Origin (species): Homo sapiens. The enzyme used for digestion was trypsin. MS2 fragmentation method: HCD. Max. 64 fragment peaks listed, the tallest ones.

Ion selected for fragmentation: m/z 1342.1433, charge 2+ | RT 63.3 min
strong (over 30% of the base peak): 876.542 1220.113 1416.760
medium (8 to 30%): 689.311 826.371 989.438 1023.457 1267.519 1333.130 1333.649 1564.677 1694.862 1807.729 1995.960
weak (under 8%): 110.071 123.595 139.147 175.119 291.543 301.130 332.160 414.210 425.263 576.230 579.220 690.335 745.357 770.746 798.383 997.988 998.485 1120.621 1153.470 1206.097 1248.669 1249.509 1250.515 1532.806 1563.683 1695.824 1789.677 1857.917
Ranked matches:
1. EDPAYLHYYDPAGAEDPLGAIHLR, probability 90%
Protein match: Pleckstrin (PLEK, P08567)
Species: Homo sapiens
Ion assignments: 110.071 -> imm(H), 175.119 -> y1, 301.130 -> internal-HY, 332.160 -> internal-PAY, 425.263 -> y3, 576.230 -> b5, 579.220 -> internal-HYYD, 689.311 -> b6, 798.383 -> a7, 826.371 -> b7, 876.542 -> y8, 989.438 -> b8, 997.988 -> y18++, 998.485 -> y18++ 13C, 1120.621 -> y10, 1220.113 -> y22++, 1248.669 -> y12, 1249.509 -> b10-H2O, 1250.515 -> b10-H2O 13C, 1267.519 -> b10, 1333.130 -> precursor-H2O++, 1416.760 -> y14, 1563.683 -> b14, 1694.862 -> y16, 1807.729 -> b16, 1857.917 -> y17